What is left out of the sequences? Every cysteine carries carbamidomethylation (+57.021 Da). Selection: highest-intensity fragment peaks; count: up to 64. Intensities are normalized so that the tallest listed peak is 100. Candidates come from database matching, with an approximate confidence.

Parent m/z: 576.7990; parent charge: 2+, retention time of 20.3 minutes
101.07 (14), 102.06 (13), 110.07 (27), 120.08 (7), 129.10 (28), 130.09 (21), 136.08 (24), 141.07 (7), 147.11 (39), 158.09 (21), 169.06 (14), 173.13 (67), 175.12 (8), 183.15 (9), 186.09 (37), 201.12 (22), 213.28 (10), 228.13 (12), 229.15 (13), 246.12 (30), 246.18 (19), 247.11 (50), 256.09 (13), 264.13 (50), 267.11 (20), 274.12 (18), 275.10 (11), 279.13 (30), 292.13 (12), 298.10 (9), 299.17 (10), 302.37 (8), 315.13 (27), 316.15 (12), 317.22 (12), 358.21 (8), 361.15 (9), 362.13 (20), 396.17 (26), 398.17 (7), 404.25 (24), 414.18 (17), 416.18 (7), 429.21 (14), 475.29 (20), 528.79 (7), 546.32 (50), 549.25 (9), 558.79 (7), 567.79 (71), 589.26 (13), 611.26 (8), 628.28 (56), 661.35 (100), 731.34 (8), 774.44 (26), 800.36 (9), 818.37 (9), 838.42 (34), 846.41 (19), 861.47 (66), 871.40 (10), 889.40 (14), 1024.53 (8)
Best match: QYSLDAASAVK
How sure: almost certain, 99%
Modifications: none; Formula: C50H81N13O18; Calculated monoisotopic mass: 1151.5823 Da; Precursor error: +1.0 ppm; Share of listed intensity explained: 57%; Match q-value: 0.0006; Observed mass: 1151.583 Da
Ion assignments:
a1	101.07
y1-H2O	129.10
y1-NH3	130.09
immonium Y	136.08
y1	147.11
int(SL-CO)	173.13
int(SL)	201.12
y2-NH3	229.15
y2	246.18
a2	264.13
b2-H2O	274.12
b2-NH3	275.10
b2	292.13
int(SLD)	316.15
y3	317.22
b3-H2O	361.15
b3-NH3	362.13
y4	404.25
y5	475.29
y6	546.32
p-H2O(2+)	567.79
b5-H2O	589.26
y7	661.35
b7-H2O	731.34
y8	774.44
b8-H2O	818.37
y9	861.47
b9-H2O	889.40
y10	1024.53

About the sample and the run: Biological source: Legionella pneumophila. Proteins were digested with trypsin. Acquisition details: instrument Q Exactive, fragmentation HCD.